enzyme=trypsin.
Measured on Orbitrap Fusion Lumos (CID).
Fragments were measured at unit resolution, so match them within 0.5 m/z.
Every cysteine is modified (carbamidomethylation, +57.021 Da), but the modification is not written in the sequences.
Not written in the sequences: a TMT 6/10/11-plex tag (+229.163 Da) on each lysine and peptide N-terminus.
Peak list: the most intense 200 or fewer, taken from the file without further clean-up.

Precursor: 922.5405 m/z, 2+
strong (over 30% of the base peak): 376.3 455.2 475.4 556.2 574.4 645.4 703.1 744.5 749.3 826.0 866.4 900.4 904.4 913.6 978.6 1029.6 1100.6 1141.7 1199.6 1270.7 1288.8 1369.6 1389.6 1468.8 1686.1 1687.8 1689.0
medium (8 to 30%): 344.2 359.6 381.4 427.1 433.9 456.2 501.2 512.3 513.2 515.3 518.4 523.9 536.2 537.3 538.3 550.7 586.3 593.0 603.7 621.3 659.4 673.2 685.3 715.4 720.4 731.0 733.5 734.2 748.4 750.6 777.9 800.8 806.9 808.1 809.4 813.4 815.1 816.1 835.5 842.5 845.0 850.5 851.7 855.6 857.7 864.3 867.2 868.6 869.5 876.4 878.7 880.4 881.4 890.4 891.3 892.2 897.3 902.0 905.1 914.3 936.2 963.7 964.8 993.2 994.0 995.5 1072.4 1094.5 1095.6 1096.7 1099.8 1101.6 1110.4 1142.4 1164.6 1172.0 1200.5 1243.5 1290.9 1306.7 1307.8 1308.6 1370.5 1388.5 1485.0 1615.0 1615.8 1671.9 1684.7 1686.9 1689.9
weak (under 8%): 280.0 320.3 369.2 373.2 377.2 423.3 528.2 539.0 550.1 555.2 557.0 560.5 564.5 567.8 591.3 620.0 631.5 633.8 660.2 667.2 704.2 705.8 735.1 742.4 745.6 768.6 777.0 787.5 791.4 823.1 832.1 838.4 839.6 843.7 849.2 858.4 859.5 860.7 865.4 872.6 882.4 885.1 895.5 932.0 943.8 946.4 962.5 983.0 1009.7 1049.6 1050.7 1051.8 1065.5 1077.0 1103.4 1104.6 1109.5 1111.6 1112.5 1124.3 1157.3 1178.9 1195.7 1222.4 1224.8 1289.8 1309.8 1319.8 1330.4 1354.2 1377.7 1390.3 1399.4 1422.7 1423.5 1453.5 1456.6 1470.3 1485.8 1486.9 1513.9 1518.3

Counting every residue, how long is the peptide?
Length: 12 residues.

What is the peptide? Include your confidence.
PQTFYYAVAVVK (99%)

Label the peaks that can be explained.
* 376.3 = y1
* 475.4 = y2
* 574.4 = y3
* 645.4 = y4
* 744.5 = y5
* 978.6 = y7
* 1141.7 = y8
* 1288.8 = y9
* 1389.6 = y10
* 455.2 = b2
* 556.2 = b3
* 866.4 = b5
* 1029.6 = b6
* 1100.6 = b7
* 1199.6 = b8
* 1270.7 = b9
* 1369.6 = b10
* 1468.8 = b11
* 538.3 = b3-H2O
* 685.3 = b4-H2O
* 528.2 = a3
* 838.4 = a5
* 913.6 = precursor-H2O++
* 377.2 = y1 M+1
* 745.6 = y5 M+1
* 1101.6 = b7 M+1
* 1200.5 = b8 M+1
* 1289.8 = y9 M+1
* 1370.5 = b10 M+1

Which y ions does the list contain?
y1, y2, y3, y4, y5, y7, y8, y9 and y10.